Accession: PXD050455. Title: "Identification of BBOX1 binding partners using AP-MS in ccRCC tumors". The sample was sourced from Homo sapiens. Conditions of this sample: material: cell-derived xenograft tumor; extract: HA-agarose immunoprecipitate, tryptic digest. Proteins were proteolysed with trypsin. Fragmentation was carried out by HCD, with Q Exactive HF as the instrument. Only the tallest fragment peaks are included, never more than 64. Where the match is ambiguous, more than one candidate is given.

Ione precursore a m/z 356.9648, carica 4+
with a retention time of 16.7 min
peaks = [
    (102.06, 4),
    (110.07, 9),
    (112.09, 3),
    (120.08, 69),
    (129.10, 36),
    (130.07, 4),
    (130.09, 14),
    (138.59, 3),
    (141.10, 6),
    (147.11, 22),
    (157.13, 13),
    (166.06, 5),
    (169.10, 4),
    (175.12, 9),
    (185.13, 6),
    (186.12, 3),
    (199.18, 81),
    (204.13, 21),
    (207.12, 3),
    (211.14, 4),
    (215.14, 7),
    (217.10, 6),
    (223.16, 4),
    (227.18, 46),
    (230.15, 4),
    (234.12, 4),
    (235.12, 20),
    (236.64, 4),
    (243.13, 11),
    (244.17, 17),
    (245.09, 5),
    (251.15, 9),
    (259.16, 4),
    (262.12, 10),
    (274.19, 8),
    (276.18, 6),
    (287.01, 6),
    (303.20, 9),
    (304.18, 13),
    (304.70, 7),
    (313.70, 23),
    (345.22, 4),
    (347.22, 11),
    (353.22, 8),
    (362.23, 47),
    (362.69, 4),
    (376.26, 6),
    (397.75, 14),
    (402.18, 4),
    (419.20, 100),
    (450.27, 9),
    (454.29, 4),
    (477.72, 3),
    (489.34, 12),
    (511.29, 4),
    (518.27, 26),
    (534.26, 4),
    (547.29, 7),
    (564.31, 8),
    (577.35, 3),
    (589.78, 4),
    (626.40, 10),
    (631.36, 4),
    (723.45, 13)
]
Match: RFDVLAPHLTKK
Estimated probability: 0.99
Mods: none
Mass error: +0.1 ppm
Bonds covered: 9 of 11
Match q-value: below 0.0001
Precursor neutral mass: 1423.830 Da
Labelled peaks: 110.07: immonium H, 112.09: immonium R-NH3, 120.08: immonium F, 129.10: y1-H2O, 130.09: y1-NH3, 141.10: AP-CO internal, 147.11: y1, 157.13: LA-CO internal, 169.10: AP internal, 185.13: LA internal, 207.12: PH-CO internal, 215.14: LT internal, 223.16: HL-CO internal, 230.15: TK internal, 235.12: PH internal, 251.15: HL internal, 276.18: a2, 304.18: b2, 304.70: y5-H2O²⁺, 313.70: y5²⁺, 353.22: y6-H2O²⁺, 362.23: y6²⁺, 376.26: y3, 397.75: y7²⁺, 402.18: b3-NH3, 419.20: b3, 454.29: y8²⁺, 489.34: y4, 518.27: b4, 577.35: PHLTK internal, 626.40: y5, 631.36: b5, 723.45: y6